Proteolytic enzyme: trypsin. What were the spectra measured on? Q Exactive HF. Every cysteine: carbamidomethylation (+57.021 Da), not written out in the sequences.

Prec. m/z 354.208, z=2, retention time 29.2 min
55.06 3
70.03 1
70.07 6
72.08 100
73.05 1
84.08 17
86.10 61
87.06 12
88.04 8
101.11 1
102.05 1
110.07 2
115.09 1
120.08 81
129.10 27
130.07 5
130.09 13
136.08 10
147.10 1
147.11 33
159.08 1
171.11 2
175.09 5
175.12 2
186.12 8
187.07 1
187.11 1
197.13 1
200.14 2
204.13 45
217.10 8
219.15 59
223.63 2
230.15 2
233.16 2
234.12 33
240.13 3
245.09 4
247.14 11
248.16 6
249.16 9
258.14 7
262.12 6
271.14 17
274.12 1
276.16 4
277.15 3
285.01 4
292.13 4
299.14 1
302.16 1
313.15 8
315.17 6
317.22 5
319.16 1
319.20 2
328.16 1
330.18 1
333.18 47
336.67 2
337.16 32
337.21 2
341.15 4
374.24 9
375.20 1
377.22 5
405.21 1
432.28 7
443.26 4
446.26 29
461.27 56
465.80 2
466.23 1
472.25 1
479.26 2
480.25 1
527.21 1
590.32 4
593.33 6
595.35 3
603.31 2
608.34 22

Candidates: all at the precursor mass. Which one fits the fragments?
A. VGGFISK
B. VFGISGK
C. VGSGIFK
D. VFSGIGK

Chosen: D (VFSGIGK).

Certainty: 99%
Interpreted peaks: {"immonium V": 72.08, "immonium F": 120.08, "immonium L/I": 86.10, "a2+": 219.15, "y5+": 461.27, "y2+": 204.13, "y1+": 147.11, "y1-H2O+": 129.10, "y6+": 608.34, "immonium K-NH3": 84.08, "y1-NH3+": 130.09, "b2+": 247.14, "y4+": 374.24, "y2-H2O+": 186.12, "internal-SGI": 258.14, "internal-SGIG": 315.17, "y3+": 317.22, "internal-FSG": 292.13, "y6-H2O+": 590.32, "y5-H2O+": 443.26, "internal-SGI-H2O": 240.13, "internal-GI": 171.11, "internal-FSGI": 405.21, "internal-FSG-H2O": 274.12, "y2-NH3+": 187.11, "immonium K": 101.11}